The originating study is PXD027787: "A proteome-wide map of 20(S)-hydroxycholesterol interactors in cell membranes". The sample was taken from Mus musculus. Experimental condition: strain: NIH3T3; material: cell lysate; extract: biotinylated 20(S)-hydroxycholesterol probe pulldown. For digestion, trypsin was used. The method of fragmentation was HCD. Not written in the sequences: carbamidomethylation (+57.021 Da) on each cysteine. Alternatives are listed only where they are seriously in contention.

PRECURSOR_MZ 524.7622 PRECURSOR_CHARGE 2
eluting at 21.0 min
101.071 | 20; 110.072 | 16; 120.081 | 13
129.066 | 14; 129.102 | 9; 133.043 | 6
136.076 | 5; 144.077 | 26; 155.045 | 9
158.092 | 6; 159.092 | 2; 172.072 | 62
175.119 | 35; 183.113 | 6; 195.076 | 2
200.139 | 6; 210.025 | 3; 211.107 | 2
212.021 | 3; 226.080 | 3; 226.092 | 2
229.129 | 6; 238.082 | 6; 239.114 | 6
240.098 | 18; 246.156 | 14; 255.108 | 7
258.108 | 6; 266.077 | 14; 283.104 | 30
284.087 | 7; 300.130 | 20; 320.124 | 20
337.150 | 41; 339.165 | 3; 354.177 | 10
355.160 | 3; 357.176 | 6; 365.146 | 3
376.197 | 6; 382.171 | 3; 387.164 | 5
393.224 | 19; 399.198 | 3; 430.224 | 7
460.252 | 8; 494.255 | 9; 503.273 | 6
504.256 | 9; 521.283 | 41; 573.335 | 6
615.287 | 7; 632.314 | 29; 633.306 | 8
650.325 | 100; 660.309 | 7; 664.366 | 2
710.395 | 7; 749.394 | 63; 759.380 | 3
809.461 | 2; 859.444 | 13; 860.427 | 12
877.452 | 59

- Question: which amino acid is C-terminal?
  R, that is, arginine.

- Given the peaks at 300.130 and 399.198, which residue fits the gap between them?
  The difference is 99.068, which corresponds to valine (V), residue mass 99.068.

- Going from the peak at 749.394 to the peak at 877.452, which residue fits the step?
  Peak-to-peak difference 128.058; matches glutamine (Q), residue mass 128.059.

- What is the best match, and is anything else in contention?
  (carb)-QQVEQFAR, highly likely

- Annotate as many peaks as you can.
  101.07 immonium Q, 120.08 immonium F, 144.08 a1, 158.09 y1-NH3, 172.07 b1, 175.12 y1, 229.13 y2-NH3, 240.10 int. EQ-H2O, 246.16 y2, 258.11 int. EQ, 283.10 b2-NH3, 300.13 b2, 339.17 int. QVE-H2O, 357.18 int. QVE, 376.20 y3-NH3, 382.17 b3-NH3, 393.22 y3, 399.20 b3, 430.22 y7-H2O++, 503.27 y4-H2O, 504.26 y4-NH3, 521.28 y4, 632.31 y5-H2O, 650.33 y5, 749.39 y6, 859.44 y7-H2O, 860.43 y7-NH3, 877.45 y7

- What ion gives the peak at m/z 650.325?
  The peak at m/z 650.325 is y5: the last 5 residues (EQFAR), charge 1+.

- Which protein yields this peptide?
  Serine hydroxymethyltransferase, mitochondrial (Shmt2, Q9CZN7), residues 487 to 494.

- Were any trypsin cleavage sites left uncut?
  Zero missed sites.

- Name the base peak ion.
  That peak, m/z 650.325, is y5: the last 5 residues (EQFAR), charge 1+.